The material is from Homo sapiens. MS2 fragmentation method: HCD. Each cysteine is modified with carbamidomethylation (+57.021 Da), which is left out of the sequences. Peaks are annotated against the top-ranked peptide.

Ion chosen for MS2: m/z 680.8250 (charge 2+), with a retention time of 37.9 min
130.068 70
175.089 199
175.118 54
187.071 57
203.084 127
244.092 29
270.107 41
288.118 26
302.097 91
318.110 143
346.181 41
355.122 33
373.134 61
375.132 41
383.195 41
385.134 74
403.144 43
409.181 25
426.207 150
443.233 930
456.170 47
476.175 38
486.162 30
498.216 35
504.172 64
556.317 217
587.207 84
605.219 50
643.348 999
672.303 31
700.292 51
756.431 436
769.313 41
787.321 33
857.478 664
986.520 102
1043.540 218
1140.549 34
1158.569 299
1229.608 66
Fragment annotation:
  175.118 y1
  346.181 y3
  443.233 y4
  556.317 y5
  643.348 y6
  756.431 y7
  857.478 y8
  986.520 y9
  1043.540 y10
  1158.569 y11
  1229.608 y12
  203.084 b2
  318.110 b3
  375.132 b4
  504.172 b5
  605.219 b6
  426.207 y4-NH3
  1140.549 y11-H2O
  486.162 b5-H2O
  587.207 b6-H2O
  700.292 b7-H2O
  787.321 b8-H2O
  175.089 a2
  476.175 a5
  187.071 internal AD
  244.092 internal ADG
  270.107 internal GET-H2O
  288.118 internal GET
  302.097 internal DGE
  373.134 internal ADGE
  403.144 internal DGET
Best match: MADGETISLPGNR (confidence 0.99)
PTMs: none | Formula: C55H93N17O21S | Monoisotopic mass: 1359.6453 Da | Precursor error: -7.2 ppm | Matched intensity: 93% | Bonds covered: 11 of 12 | Protein: Arf-GAP with dual PH domain-containing protein 2 (ADAP2, Q9NPF8) | Precursor neutral mass: 1359.635 Da